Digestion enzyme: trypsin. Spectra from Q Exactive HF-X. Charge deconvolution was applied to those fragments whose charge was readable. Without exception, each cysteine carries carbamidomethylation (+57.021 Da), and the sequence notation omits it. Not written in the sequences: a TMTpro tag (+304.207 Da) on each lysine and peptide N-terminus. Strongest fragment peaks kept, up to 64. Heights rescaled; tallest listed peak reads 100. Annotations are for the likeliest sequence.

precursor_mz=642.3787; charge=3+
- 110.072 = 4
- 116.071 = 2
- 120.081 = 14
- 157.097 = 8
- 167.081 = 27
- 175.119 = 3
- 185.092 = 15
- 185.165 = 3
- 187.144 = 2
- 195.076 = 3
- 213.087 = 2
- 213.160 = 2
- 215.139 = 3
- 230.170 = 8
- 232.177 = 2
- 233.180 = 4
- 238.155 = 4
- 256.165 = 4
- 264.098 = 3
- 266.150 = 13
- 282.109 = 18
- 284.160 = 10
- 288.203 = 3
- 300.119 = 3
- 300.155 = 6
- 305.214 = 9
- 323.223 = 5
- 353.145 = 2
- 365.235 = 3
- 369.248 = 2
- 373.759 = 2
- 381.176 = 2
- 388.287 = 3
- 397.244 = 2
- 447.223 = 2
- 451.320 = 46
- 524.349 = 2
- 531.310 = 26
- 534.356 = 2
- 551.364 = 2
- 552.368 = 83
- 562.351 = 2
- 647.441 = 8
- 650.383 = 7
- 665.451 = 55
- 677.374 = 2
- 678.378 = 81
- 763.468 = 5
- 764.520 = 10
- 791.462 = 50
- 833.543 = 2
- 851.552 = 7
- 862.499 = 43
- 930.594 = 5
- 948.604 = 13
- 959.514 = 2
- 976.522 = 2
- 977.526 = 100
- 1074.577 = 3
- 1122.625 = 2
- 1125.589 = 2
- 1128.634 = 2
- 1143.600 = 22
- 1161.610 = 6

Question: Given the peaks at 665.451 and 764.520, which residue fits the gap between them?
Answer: The match is valine (V): gap 99.069, residue mass 99.068.

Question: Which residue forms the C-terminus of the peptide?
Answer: Lysine, symbol K.

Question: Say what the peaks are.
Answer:
ion	m/z
y1	451.320
y2	552.368
y3	665.451
y4	764.520
y5	851.552
y6	948.604
b2	531.310
b3	678.378
b4	791.462
b5	862.499
b6	977.526
b7	1074.577
b8	1161.610
y2-18	534.356
y3-18	647.441
y4-18^2	373.759
y5-18	833.543
y6-18	930.594
b6-18	959.514
b8-18	1143.600
a3	650.383
a4	763.468
int(PS-28)	157.097
int(PS-18)	167.081
int(PS)	185.092
int(VL-28)	185.165
int(LT-28)	187.144
int(DP)	213.087
int(VL)	213.160
int(LT)	215.139
int(PSV-18)	266.150
int(DPS-18)	282.109
int(PSV)	284.160
int(DPS)	300.119
int(LAD)	300.155
int(PSVL)	397.244
int(FLAD)	447.223
immonium F	120.081
intact tag	305.214

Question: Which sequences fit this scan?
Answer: PEFLADPSVLTK (very high, 99%)

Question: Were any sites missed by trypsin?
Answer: Zero.

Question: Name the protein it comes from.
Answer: Thymopoietin isoform X1 (TMPO, A0A9F2KTE2), residues 2 to 13.